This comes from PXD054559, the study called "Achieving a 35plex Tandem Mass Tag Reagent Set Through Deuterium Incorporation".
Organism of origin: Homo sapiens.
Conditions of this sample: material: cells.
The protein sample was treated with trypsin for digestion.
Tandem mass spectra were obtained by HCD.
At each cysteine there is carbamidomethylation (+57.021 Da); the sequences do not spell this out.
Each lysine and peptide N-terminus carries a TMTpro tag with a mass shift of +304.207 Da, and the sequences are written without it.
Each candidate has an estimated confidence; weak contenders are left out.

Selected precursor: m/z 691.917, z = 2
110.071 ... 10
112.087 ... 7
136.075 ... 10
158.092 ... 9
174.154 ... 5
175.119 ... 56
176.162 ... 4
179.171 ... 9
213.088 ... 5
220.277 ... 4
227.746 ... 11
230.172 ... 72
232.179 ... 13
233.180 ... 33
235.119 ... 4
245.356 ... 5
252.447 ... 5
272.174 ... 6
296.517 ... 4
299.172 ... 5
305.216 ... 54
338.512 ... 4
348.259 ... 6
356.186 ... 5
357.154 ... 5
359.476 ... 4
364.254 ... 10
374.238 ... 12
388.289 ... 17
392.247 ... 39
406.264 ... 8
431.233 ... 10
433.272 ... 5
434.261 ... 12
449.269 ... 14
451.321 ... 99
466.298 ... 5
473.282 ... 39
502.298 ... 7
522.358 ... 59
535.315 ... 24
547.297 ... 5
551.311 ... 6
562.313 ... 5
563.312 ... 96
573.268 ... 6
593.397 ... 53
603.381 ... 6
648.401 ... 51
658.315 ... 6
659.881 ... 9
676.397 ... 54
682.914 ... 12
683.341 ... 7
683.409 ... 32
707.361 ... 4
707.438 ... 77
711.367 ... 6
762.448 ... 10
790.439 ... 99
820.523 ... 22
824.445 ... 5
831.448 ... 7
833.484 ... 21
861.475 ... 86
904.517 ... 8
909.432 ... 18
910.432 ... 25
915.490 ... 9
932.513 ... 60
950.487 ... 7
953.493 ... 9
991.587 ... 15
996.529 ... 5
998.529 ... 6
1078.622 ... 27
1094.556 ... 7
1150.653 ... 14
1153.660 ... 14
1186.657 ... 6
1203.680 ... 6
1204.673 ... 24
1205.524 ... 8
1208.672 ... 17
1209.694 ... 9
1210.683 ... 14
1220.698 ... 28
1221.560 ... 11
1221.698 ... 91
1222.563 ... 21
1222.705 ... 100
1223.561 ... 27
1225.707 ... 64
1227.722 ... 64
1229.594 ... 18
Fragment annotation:
ion	m/z
y1	451.32
y2	522.36
y3	593.40
y4	707.44
y5	820.52
y7	991.59
b1	392.25
b2	449.27
b3	563.31
b4	676.40
b5	790.44
b6	861.48
b7	932.51
b7-NH3	915.49
a1	364.25
a3	535.32
a4	648.40
a5	762.45
a6	833.48
a7	904.52
prec-H2O 2+	682.91
prec-NH3 2+	683.41
internal INA	299.17
whole tag	305.22
Matches: {"SGNINAAK": 0.99}
Modifications: only the fixed ones | Share of listed intensity explained: 47% | Species: Homo sapiens | Observed mass: 1381.819 Da | Peptide ends: one end was not made by the enzyme | Residues whose order the peaks leave open: none